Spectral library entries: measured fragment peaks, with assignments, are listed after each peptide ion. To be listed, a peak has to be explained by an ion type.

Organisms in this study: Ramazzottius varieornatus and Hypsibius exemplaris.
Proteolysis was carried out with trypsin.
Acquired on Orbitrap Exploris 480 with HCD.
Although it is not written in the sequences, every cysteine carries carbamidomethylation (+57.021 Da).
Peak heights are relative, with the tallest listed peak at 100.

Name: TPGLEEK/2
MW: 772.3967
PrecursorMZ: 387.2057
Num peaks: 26
84.045 8 imm. E-H2O
84.081 11 imm. K-NH3
86.096 41 imm. L/I
102.055 3 imm. E
127.087 2 int(PG-CO)
129.102 16 y(1)-H2O
130.086 7 y(1)-NH3
147.113 12 y(1)
155.082 6 int(PG)
171.113 22 a(2)
199.109 9 b(2)
258.145 11 y(2)-H2O
268.164 4 int(PGL)
276.155 15 y(2)
300.156 4 int(GLE)
336.682 100 y(6)(2+)
369.213 5 b(4)
378.200 3 precursor-H2O(2+)
397.210 8 int(PGLE)
405.197 5 y(3)
498.259 4 b(5)
518.280 5 y(4)
526.250 5 int(PGLEE)
557.299 3 y(5)-H2O
575.305 45 y(5)
672.354 27 y(6)
Assignment confidence: very high

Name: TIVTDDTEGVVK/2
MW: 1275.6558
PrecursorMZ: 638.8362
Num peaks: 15
147.113 3 y(1)
173.128 5 int(VT-CO)
187.144 100 a(2)
201.123 4 int(VT)
215.140 42 b(2)
246.182 3 y(2)
314.207 4 b(3)
402.274 8 y(4)
531.318 3 y(5)
632.362 5 y(6)
747.387 4 y(7)
862.417 18 y(8)
963.466 45 y(9)
1044.528 2 y(10)-H2O
1062.530 54 y(10)
Assignment confidence: very high

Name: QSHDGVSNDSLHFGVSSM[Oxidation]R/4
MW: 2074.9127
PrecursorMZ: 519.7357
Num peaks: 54
175.119 21 y(1)
202.083 22 int(SN)
225.098 15 int(SH)
225.591 12 b(4)-H2O(2+)
226.082 8 b(4)-NH3(2+)
230.076 11 int(ND)
248.613 10 y(4)(2+)
251.150 13 int(LH)
253.095 10 int(HD)
254.102 33 b(5)-H2O(2+)
257.138 9 int(HF-CO)
263.106 14 b(5)(2+)
285.136 18 int(HF)
289.639 43 y(5)-NH3(2+)
336.130 19 b(3)-NH3
338.183 15 int(SLH)
345.187 18 y(3)-CH4SO
347.152 11 b(7)-H2O(2+)
347.645 21 b(7)-NH3(2+)
353.160 10 b(3)
409.184 27 y(3)
432.220 45 y(4)-CH4SO
436.723 33 y(8)-CH4SO(2+)
450.174 9 b(4)-H2O
451.153 42 b(4)-NH3
453.211 14 int(DSLH)
462.183 12 b(9)-NH3(2+)
468.722 68 y(8)(2+)
496.215 59 y(4)
507.192 20 b(5)-H2O
508.178 89 b(5)-NH3
525.205 36 b(5)
568.779 33 y(10)(2+)
578.267 10 y(5)-NH3
588.313 74 y(6)-CH4SO
594.293 16 y(11)-CH4SO(2+)
594.800 18 y(11)-CH4SO(2+) 13C
596.280 11 a(6)
606.266 19 b(6)-H2O
607.250 35 b(6)-NH3
624.272 35 b(6)
626.291 65 y(11)(2+)
651.313 16 y(12)-CH4SO(2+)
652.310 69 y(6)
674.804 14 y(12)-NH3(2+)
683.315 38 y(12)(2+)
694.832 30 y(13)-CH4SO(2+)
718.306 12 y(13)-NH3(2+)
726.833 48 y(13)(2+)
735.379 100 y(7)-CH4SO
799.378 73 y(7)
825.371 13 b(16)-H2O(2+)
872.433 42 y(8)-CH4SO
936.443 37 y(8)
Assignment confidence: very high

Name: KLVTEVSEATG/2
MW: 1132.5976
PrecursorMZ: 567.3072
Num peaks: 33
145.097 6 int(AT-CO)
159.076 16 y(2)-H2O
173.092 22 int(AT)
173.129 15 int(VT-CO)
177.087 100 y(2)
199.072 9 int(SE-H2O)
201.123 6 int(VT)
217.082 13 int(SE)
230.114 20 y(3)-H2O
231.097 7 int(TE)
242.189 5 b(2)
248.125 6 y(3)
288.119 8 int(SEA)
330.166 10 int(VTE)
341.255 20 b(3)
370.224 5 b(7)-H2O(2+)
389.167 4 int(SEAT)
442.301 7 b(4)
446.190 9 y(5)-H2O
521.283 5 b(10)-NH3(2+)
529.788 5 b(10)(2+)
545.257 6 y(6)-H2O
553.333 4 b(5)-H2O
571.347 14 b(5)
652.406 7 b(6)-H2O
670.415 31 b(6)
739.434 17 b(7)-H2O
757.450 23 b(7)
868.478 15 b(8)-H2O
874.420 8 y(9)-H2O
886.489 68 b(8)
929.537 10 a(9)
957.528 71 b(9)
Assignment confidence: very high

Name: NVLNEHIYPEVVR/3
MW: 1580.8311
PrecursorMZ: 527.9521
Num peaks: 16
175.119 9 y(1)
186.124 100 a(2)
214.119 17 b(2)
228.134 6 int(LN)
300.179 10 y(5)(2+)
373.258 8 y(3)
494.238 19 int(LNEH)
506.783 19 y(8)(2+)
562.304 6 y(9)-H2O(2+)
599.351 57 y(5)
628.325 17 y(10)(2+)
684.869 47 y(11)(2+)
762.416 71 y(6)
875.506 36 y(7)
1012.554 13 y(8)
1141.590 6 y(9)
Assignment confidence: very high